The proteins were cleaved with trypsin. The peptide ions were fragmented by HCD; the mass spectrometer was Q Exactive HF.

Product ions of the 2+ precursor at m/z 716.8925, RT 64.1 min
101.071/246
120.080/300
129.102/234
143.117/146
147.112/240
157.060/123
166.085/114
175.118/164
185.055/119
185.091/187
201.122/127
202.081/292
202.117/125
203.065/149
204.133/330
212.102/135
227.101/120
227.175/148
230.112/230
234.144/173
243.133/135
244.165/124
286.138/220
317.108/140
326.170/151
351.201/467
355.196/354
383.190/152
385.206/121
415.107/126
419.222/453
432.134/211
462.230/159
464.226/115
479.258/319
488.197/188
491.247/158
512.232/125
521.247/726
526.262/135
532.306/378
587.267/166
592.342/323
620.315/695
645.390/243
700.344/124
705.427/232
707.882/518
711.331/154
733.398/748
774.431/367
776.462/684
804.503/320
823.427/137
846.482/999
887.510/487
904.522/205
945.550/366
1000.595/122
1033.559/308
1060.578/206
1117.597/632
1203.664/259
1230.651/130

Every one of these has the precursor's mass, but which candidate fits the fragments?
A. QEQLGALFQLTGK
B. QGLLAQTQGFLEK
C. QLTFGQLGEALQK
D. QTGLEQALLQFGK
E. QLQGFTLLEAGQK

Answer: D

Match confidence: high
Peak assignments: a1 = 101.07; imm F = 120.08; y1-H2O = 129.10; y1 = 147.11; a2 = 202.12; y2 = 204.13; b2-H2O = 212.10; b2 = 230.11; y3 = 351.20; b4-NH3 = 383.19; y4-NH3 = 462.23; y4 = 479.26; b5-NH3 = 512.23; y5 = 592.34; y6 = 705.43; p-H2O++ = 707.88; b7-NH3 = 711.33; y7 = 776.46; b8-H2O = 823.43; y8 = 904.52; y9 = 1033.56; y11 = 1203.66
Another precursor seems to contribute: SDIGDVLLVGGMTR (2+), giving y1 = 175.12; b2 = 203.07; y4 = 464.23; b5 = 488.20; y5 = 521.25; b6 = 587.27; y6 = 620.32; b7 = 700.34; y7 = 733.40; y8 = 846.48; y9 = 945.55; y10 = 1060.58; y11 = 1117.60